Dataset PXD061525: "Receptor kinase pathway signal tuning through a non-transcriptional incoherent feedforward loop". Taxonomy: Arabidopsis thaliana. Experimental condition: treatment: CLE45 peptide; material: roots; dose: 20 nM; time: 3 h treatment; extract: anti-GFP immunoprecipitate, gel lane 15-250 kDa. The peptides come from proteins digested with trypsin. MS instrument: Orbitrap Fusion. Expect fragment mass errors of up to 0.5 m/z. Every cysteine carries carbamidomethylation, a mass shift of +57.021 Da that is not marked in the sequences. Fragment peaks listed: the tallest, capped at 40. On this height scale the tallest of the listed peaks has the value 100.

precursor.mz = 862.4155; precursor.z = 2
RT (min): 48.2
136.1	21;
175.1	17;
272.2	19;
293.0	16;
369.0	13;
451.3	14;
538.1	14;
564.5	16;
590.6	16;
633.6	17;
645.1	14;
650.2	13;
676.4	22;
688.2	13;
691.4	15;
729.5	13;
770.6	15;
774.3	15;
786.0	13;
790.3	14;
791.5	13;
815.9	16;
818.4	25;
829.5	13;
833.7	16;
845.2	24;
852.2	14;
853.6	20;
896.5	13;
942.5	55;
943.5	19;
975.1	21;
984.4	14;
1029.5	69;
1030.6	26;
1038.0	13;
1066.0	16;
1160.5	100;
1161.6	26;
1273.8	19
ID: GTYEIMSPEEIGLER
Confidence in the match: 99%
Mods: none
Calculated monoisotopic mass: 1722.8135 Da
Mass error: +1.7 ppm
Matched intensity: 48%
Backbone bonds with an ion: 5 of 14
Assignments:
1160.5  y10
1029.5  y9
942.5  y8
1030.6  y9 13C
1161.6  y10 13C
136.1  Y immonium
853.6  precursor-H2O^2
1273.8  y11
943.5  y8 13C
175.1  y1
564.5  b5
451.3  b4